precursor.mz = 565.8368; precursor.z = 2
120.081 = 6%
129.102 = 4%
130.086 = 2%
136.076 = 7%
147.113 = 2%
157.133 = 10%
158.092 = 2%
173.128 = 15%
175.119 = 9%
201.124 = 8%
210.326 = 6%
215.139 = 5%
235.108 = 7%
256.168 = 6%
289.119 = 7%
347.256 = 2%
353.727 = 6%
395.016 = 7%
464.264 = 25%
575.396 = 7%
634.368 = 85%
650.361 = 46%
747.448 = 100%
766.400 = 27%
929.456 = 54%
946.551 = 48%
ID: ALAQLGLAAFR [secure]
PTMs: none
Molecular formula: C52H87N15O13
Matched intensity: 58%
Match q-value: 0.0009
Assigned peaks: 120.081 immonium F, 157.133 a2, 158.092 y1-NH3, 175.119 y1, 256.168 b3, 464.264 y4, 634.368 y6, 747.448 y7, 946.551 y9

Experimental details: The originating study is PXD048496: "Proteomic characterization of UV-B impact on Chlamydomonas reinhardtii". Taxonomy: Chlamydomonas reinhardtii. The sample: material: cells, membrane-enriched pellet; treatment: control (UV-B blocked); time: 16 h; medium: High Salt Medium. Proteolysis: trypsin. Spectra from Q Exactive HF.